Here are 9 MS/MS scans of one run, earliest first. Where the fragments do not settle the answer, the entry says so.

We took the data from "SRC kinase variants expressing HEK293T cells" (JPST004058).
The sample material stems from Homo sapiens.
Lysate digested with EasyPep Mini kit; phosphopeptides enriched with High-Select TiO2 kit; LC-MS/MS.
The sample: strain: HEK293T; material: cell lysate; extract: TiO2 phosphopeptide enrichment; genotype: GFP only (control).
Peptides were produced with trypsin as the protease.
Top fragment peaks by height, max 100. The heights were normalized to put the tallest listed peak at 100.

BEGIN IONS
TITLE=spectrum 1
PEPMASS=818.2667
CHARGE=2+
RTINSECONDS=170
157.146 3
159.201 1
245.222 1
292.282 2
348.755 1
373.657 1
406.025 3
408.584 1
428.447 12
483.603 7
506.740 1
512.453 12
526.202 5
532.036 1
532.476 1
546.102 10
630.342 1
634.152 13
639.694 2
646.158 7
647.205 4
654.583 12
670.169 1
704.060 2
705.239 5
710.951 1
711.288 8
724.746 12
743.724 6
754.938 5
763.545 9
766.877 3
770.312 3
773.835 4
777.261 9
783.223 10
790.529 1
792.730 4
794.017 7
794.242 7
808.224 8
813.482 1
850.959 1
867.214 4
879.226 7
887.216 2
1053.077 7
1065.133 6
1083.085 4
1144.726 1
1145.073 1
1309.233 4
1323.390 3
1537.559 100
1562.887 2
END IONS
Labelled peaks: no assignments
Sequence: not identified

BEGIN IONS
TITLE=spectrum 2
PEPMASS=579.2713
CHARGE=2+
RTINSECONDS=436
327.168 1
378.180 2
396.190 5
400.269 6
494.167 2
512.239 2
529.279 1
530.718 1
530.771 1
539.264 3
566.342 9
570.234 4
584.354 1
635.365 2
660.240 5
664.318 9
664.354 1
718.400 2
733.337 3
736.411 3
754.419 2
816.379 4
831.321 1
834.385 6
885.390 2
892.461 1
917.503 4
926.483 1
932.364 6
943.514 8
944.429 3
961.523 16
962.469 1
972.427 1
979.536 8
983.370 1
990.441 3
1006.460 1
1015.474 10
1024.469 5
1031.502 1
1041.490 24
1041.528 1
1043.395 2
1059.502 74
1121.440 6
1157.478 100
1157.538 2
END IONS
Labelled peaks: y6 = 664.318, prec = 1157.538
Sequence: GLS(ph)RTETTGR 50%

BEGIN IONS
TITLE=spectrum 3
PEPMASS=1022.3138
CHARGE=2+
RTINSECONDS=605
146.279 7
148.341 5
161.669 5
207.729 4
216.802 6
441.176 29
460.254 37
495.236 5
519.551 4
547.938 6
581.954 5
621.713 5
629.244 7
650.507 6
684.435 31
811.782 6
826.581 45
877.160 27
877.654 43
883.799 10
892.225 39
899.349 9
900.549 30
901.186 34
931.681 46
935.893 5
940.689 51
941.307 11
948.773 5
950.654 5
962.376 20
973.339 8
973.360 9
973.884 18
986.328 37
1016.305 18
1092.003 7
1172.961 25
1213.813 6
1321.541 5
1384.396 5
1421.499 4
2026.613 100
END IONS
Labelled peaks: no assignments
Sequence: unassigned

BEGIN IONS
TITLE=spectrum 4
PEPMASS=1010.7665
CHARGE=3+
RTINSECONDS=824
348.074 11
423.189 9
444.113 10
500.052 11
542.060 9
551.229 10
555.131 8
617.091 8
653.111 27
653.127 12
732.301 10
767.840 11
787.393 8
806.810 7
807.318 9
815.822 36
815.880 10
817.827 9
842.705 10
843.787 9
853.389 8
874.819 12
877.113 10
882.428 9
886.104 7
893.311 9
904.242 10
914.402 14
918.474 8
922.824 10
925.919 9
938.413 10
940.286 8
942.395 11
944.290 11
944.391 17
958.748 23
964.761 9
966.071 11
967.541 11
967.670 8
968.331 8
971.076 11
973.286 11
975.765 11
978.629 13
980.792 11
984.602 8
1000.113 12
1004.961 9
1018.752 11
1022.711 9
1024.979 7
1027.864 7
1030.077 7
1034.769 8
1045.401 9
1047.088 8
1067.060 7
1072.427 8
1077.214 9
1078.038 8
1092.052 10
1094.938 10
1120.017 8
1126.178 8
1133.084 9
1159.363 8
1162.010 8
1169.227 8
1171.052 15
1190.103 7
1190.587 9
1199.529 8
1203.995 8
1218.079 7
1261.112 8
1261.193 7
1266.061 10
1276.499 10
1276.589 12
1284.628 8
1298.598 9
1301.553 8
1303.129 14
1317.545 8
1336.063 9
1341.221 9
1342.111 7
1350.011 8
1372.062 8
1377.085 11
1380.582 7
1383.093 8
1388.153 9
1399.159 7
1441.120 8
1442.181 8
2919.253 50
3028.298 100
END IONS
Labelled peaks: no assignments
Sequence: not identified

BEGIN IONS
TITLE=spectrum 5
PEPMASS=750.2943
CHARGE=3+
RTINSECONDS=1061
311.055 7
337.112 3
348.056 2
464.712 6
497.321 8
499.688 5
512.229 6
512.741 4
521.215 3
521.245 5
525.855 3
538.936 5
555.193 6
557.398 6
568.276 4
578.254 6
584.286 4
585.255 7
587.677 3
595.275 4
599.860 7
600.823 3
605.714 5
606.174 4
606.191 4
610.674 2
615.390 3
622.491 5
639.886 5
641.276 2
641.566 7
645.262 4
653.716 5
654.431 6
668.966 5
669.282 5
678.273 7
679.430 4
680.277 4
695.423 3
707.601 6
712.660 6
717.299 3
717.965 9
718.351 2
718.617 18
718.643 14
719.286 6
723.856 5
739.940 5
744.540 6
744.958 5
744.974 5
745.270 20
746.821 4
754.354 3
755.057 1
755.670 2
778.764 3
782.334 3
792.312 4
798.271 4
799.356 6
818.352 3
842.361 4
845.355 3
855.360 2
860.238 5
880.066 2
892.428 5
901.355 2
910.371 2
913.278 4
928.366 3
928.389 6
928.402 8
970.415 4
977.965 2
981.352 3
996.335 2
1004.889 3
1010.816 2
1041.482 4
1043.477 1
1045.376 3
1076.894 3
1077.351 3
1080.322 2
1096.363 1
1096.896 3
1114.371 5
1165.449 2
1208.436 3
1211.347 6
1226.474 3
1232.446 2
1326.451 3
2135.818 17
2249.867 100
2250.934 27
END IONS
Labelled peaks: no assignments
Sequence: no peptide assigned

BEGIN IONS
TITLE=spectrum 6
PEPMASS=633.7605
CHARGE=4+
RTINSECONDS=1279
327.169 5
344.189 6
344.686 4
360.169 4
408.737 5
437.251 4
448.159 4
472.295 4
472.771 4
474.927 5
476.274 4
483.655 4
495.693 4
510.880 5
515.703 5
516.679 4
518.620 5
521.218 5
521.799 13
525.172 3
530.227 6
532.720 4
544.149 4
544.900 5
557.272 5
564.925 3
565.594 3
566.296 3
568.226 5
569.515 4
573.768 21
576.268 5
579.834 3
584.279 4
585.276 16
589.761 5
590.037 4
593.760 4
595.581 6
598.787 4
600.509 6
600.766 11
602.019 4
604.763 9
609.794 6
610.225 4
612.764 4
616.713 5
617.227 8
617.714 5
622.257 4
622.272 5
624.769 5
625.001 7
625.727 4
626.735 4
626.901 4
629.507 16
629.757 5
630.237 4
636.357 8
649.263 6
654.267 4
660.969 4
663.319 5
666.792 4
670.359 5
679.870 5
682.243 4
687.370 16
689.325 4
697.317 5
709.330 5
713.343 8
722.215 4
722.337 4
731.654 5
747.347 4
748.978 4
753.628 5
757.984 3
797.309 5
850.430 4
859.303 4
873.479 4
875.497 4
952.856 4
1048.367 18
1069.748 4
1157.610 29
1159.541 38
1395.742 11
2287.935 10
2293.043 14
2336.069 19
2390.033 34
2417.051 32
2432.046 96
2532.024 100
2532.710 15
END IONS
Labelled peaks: no assignments
Sequence: unassigned

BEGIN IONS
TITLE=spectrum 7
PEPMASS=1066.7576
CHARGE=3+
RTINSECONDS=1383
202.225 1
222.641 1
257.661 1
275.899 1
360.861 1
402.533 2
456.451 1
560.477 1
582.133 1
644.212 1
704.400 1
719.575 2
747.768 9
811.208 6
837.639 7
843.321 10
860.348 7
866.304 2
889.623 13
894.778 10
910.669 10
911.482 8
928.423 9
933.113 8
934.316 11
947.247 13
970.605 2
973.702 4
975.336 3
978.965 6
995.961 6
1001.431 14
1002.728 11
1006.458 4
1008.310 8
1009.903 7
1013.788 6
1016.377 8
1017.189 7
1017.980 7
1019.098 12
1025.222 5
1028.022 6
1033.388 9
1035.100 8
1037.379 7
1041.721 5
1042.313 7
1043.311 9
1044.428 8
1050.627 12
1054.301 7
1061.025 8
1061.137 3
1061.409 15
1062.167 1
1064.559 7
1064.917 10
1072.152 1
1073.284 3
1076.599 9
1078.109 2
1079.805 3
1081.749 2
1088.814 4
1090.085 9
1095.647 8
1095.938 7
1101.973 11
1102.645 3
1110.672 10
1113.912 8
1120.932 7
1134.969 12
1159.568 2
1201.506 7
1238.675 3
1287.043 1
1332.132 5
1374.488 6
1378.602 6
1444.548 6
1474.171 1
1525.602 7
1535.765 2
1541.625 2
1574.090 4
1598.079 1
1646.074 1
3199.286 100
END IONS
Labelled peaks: no assignments
Sequence: not identified

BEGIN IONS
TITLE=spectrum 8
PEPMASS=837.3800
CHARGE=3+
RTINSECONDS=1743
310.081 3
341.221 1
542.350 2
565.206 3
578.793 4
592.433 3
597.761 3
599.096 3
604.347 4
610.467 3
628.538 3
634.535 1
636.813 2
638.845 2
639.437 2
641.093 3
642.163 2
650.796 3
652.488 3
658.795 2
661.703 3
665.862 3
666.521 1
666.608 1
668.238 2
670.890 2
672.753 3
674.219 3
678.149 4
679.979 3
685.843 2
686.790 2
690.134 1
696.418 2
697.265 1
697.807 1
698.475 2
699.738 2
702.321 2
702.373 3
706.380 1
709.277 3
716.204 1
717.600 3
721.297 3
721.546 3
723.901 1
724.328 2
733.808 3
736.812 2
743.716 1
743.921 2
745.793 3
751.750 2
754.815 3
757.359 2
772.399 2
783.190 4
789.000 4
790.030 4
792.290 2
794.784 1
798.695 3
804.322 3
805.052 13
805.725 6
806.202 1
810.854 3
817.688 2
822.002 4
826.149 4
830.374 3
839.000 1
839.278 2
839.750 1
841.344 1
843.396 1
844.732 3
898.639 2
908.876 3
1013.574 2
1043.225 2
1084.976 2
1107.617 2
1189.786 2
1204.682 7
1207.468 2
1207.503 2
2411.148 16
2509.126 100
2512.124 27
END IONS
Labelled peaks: no assignments
Sequence: unknown

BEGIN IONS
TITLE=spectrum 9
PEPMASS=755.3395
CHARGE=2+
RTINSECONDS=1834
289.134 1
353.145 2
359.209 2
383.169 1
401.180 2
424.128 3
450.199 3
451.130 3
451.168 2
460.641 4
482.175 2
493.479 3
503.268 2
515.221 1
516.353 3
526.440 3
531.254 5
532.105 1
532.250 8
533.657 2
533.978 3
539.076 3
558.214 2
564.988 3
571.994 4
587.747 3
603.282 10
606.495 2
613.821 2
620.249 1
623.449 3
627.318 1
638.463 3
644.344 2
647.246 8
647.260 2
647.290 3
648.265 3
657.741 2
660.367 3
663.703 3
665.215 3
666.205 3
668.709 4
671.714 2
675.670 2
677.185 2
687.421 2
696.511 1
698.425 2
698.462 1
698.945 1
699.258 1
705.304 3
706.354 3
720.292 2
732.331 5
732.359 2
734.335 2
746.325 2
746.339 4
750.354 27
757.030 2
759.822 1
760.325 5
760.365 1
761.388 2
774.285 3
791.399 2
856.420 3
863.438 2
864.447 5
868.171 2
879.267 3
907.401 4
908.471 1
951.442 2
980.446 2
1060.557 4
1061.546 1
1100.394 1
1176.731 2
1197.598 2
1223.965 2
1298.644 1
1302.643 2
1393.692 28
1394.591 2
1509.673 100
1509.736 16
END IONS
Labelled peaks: no assignments
Sequence: not identified